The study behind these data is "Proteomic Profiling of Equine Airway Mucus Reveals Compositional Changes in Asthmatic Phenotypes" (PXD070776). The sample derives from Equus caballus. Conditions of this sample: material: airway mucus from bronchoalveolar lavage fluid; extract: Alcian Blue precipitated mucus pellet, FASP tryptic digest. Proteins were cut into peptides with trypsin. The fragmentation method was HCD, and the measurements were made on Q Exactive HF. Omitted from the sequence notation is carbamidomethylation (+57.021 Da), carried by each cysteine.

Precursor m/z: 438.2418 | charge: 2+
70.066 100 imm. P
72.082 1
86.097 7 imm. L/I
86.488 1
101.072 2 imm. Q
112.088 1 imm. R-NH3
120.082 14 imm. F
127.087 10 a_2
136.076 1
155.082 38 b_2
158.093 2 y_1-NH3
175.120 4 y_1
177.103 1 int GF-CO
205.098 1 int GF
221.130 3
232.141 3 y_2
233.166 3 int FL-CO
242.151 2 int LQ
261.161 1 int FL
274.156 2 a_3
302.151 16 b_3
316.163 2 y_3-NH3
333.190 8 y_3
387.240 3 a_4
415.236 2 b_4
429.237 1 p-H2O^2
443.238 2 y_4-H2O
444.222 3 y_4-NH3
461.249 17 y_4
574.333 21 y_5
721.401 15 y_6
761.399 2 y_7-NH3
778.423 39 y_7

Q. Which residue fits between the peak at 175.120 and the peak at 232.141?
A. Delta = 57.021; match: glycine (G) (residue mass 57.021).

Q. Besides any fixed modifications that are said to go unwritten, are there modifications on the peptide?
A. No, none.

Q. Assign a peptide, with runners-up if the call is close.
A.
#1 PGFLQTGR (secure, 99%)

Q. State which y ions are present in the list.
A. y1, y2, y3, y4, y5, y6 and y7.